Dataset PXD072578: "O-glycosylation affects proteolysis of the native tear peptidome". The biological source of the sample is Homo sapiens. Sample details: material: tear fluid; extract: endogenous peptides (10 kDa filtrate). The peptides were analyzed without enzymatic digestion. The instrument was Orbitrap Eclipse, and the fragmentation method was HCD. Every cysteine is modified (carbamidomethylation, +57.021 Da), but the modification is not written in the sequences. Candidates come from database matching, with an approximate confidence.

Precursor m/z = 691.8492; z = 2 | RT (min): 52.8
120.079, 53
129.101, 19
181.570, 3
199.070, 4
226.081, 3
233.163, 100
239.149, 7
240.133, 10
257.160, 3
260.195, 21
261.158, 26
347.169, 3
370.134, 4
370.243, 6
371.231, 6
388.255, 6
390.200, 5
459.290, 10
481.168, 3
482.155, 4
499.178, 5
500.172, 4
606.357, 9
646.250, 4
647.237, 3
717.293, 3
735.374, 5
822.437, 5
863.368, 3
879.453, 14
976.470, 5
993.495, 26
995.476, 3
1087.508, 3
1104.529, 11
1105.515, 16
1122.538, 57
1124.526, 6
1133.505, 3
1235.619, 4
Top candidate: FIENGSEFAQKL
Conf.: 0.99
Mods: none
Calculated monoisotopic mass: 1381.6878 Da
Precursor mass error: -2.8 ppm
Explained intensity: 80%
Cleavages seen: 9 of 11
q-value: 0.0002
Protein's organism: Homo sapiens
Precursor neutral mass: 1381.684 Da
Residues the ladder does not order: S6-E7, K11-L12
Peak identities:
mz,ion
120.08,immonium F
233.16,a2
257.16,int QK
260.20,y2
261.16,b2
347.17,int FAQ
370.24,y3-H2O
371.23,y3-NH3
388.26,y3
390.20,b3
459.29,y4
606.36,y5
822.44,y7
879.45,y8
976.47,y9-NH3
993.50,y9
1104.53,y10-H2O
1105.52,y10-NH3
1122.54,y10
1235.62,y11